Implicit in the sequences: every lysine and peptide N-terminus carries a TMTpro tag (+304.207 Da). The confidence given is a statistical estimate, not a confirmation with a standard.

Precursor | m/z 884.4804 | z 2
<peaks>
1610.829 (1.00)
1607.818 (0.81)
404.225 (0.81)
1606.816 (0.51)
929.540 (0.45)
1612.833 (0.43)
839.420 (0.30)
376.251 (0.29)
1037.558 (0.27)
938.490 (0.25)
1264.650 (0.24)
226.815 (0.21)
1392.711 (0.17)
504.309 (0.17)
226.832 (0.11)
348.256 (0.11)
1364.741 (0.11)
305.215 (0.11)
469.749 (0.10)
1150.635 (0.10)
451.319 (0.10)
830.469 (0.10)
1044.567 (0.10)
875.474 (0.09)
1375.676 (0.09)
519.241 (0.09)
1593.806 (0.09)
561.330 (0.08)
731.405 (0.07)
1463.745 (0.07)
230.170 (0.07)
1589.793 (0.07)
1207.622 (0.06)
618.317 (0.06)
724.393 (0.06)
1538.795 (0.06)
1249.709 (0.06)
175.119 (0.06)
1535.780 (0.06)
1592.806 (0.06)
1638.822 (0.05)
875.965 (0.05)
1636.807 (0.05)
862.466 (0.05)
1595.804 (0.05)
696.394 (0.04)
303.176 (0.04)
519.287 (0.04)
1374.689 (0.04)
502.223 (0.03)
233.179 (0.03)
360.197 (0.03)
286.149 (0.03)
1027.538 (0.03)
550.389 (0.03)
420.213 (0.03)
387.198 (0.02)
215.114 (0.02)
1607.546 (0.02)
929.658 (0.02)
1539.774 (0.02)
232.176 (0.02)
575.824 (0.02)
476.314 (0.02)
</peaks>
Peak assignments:
y1	175.119
y2-17	215.114
y3-17	286.149
y3	303.176
cleaved tag	305.215
a1	348.256
b1	376.251
y4-17	387.198
y4	404.225
a2	476.314
y5-17	502.223
b2	504.309
b3	561.330
y6	618.317
a4	696.394
b4	724.393
y7	731.405
y8	830.469
b5	839.420
parent-18(2+)	875.474
parent-17(2+)	875.965
y9	929.540
b6	938.490
y10-17	1027.538
b7	1037.558
y10	1044.567
b8	1150.635
y11	1207.622
b9	1249.709
y12	1264.650
b10	1364.741
y13-18	1374.689
y13-17	1375.676
y13	1392.711
Candidate sequences: {"AQGYDVVIVDTAGR": 0.99}
PTMs: only the fixed ones | Formula: C71[13C]7H127N19[15N]2O25 | Error: -1.4 ppm | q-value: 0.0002 | Protein's organism: Bdellovibrio bacteriovorus | Measured neutral mass: 1766.946 Da | Order not shown by the fragments: A12-G13

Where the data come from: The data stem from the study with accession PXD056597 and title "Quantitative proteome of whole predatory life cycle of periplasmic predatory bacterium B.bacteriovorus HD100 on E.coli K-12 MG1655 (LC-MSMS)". In terms of species, the sample is from Bdellovibrio bacteriovorus HD100. Recorded for this sample: strain: HD100 and K-12 MG1655; material: cell pellet; genotype: wild type; medium: Ca/HEPES buffer. Enzyme used for proteolysis: trypsin. Analysis was carried out on Orbitrap Fusion Lumos.